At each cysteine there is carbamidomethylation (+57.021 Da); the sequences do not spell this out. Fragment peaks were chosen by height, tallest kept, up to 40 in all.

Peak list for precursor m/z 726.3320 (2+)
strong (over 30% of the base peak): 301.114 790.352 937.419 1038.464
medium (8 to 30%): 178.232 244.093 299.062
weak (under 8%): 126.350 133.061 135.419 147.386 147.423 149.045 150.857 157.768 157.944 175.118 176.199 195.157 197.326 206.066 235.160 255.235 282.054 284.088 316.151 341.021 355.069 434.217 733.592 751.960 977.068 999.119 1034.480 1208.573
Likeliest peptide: DQGITFPSGDMQR (prob. 0.99)
Chemical formula: C60H94N18O22S
Precursor mass error: -1.1 ppm
Explained intensity: 68%
Backbone bonds with an ion: 7 of 12
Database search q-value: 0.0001
Precursor neutral mass: 1450.649 Da
Stretches of unproven order: D1-Q2, P7-D10, M11-Q12
Ions assigned: 175.12 y1, 434.22 y3, 790.35 y7, 937.42 y8, 1038.46 y9, 1208.57 y11, 244.09 b2, 301.11 b3, 284.09 b3-NH3

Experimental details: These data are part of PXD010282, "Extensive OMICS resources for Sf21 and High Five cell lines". Species in the dataset: Spodoptera frugiperda and Trichoplusia ni. Sample details: strain: High Five; material: cells; extract: tryptic peptides, high pH reversed-phase prefractionated; method: MaxQuant Andromeda peak list, HCD FTMS. Proteins were subjected to digestion with trypsin. The software merged each recognised isotope cluster into one peak at charge 1.